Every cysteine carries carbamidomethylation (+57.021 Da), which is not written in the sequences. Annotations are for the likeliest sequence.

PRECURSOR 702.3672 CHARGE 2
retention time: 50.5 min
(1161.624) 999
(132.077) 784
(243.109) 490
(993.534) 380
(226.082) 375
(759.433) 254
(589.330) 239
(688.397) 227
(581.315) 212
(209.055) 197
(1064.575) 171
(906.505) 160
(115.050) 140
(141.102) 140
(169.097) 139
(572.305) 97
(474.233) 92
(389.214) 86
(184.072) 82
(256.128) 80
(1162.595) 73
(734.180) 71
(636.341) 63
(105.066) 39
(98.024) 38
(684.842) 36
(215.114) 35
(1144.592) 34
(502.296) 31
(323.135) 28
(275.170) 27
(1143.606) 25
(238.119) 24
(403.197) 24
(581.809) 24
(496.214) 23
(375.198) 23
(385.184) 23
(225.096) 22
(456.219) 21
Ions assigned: y3 +GAK at 275.170 | y4 +N at 389.214 | y5 +L at 502.296 | y6 +S at 589.330 | y7 +V at 688.397 | y8 +A at 759.433 | y9 +F at 906.505 | y10 +S at 993.534 | y11 +A at 1064.575 | y12 +P at 1161.624 | y12 2+ at 581.315 | b2 +NQ at 243.109 | y6-NH3 at 572.305 | y12-H2O at 1143.606 | y12-NH3 at 1144.592 | y13-H2O 2+ at 636.341 | b2-H2O at 225.096 | b2-NH3 at 226.082 | b3-NH3 at 323.135 | a2 at 215.114 | internal-PA-CO at 141.102 | internal-PA at 169.097 | internal-PAS-H2O at 238.119 | internal-PAS at 256.128 | internal-PASF at 403.197 | internal-PASFA at 474.233
Suggested sequence: NQPASFAVSLNGAK
Estimated confidence: very strong
Molecular formula: C61H98N18O20
Calculated mass: 1402.7205 Da
Precursor mass error: -0.4 ppm
Intensity explained: 74%
Cleavages seen: 10 of 13
Protein's organism: Homo sapiens

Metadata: The analysed material came from Homo sapiens. Experimental condition: strain: HCA2-hTert; material: primary fibroblasts; genotype: wild type; treatment: heavy SILAC labeling (13C6 Arg, 13C6 Lys); time: 4 days of labeling; medium: SILAC MEM with 15% dialyzed FBS; setting: confluent quiescent culture; fraction: 8. The fragments were produced by HCD.